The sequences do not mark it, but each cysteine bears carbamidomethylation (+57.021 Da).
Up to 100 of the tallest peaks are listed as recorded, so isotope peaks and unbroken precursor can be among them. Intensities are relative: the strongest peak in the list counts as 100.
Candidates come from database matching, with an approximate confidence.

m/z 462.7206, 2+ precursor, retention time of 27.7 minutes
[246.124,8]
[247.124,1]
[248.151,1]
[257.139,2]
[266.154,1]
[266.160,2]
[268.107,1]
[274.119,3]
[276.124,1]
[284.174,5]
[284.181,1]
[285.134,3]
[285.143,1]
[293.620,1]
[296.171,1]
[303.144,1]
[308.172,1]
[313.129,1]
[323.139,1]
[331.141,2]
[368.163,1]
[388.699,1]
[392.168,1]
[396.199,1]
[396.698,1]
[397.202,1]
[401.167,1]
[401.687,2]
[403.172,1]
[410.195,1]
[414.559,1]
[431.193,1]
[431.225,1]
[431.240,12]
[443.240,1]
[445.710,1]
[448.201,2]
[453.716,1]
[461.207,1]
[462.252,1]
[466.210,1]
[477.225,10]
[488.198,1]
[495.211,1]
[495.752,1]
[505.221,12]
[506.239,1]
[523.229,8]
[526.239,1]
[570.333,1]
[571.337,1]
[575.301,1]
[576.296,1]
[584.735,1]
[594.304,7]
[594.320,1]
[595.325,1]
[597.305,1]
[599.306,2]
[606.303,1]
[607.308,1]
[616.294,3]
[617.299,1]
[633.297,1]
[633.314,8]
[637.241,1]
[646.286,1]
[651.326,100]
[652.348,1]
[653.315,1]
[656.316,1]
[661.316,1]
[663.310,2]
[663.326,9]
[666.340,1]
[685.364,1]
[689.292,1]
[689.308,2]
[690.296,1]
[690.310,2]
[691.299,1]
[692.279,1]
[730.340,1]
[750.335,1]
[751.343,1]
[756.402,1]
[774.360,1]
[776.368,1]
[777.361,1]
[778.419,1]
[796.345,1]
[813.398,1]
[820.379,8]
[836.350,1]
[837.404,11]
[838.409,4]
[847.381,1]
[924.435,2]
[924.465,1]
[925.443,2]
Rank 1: SWGYFHK [99%]
Chemical formula: C46H57N11O10
Theoretical neutral mass: 923.4290 Da
Precursor mass error: -2.5 ppm
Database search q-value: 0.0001
Residues whose order the peaks leave open: H6-K7
Peak annotations: y5 (651.326), internal GYFH (505.221), y3 (431.240), y6 (837.404), y6-NH3 (820.379), a2 (246.124), y4 (594.304), y2 (284.174), y6 M+1 (838.409), internal FH (285.134), b2 (274.119), internal FH-CO (257.139), y2-H2O (266.160), precursor (924.435), internal YFH (448.201), precursor M+1 (925.443), b3 (331.141), a3 (303.144), precursor-H2O 2+ (453.716), internal GYF (368.163), y4-H2O (576.296), b3-H2O (313.129)

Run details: The sample originates from Chryseobacterium nematophagum. Sample details: material: culture supernatant (secreted proteins); genotype: wild type; time: overnight culture; extract: TCA precipitation. The peptides come from proteins digested with trypsin. The instrument used was timsTOF HT.